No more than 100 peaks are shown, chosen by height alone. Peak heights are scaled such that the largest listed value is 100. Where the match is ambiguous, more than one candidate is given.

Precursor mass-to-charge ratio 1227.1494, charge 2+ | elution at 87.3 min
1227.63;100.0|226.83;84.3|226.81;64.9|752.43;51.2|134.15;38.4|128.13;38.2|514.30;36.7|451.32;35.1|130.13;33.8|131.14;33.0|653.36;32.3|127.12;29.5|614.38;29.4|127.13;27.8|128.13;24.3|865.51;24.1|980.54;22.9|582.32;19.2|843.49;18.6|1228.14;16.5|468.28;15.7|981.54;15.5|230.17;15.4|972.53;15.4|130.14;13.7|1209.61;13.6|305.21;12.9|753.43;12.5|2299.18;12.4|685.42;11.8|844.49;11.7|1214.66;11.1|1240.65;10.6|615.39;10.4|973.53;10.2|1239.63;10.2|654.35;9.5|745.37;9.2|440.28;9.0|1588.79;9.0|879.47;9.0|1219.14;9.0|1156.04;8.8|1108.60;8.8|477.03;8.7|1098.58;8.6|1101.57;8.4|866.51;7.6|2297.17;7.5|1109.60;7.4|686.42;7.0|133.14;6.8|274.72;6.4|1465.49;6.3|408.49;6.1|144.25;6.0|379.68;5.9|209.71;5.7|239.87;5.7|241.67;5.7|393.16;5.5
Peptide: [+304.2071]-YNAVIDQMLEEGTAYK[+304.2071] (99%)
Modified residues: a TMTpro tag on the N-terminus and a TMTpro tag on K16; Calculated monoisotopic mass: 2452.2805 Da; Explained intensity: 58%; Bond coverage: 14 of 15; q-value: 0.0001; Neutral mass: 2452.284 Da
What each peak is:
ion	m/z
y1 +K[+304.2071]	451.32
y2 +Y	614.38
y3 +A	685.42
y5 +GT	843.49
y6 +E	972.53
y7 +E	1101.57
y8 +L	1214.66
y11 +DQM	1588.79
b1 +[+304.2071]-Y	468.28
b2 +N	582.32
b3 +A	653.36
b4 +V	752.43
b5 +I	865.51
b6 +D	980.54
b7 +Q	1108.60
b8 +M	1239.63
a1	440.28
intact tag	305.21
reporter ion	127.12
reporter ion	127.13
reporter ion	128.13
reporter ion	128.13
reporter ion	130.13
reporter ion	130.14
reporter ion	131.14
reporter ion	133.14
reporter ion	134.15
y2 isotope	615.39
y3 isotope	686.42
b4 isotope	753.43
y5 isotope	844.49
b5 isotope	866.51
y6 isotope	973.53
b6 isotope	981.54
b7 isotope	1109.60

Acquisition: The proteins were cleaved with trypsin. Spectrometer: Orbitrap Fusion Lumos.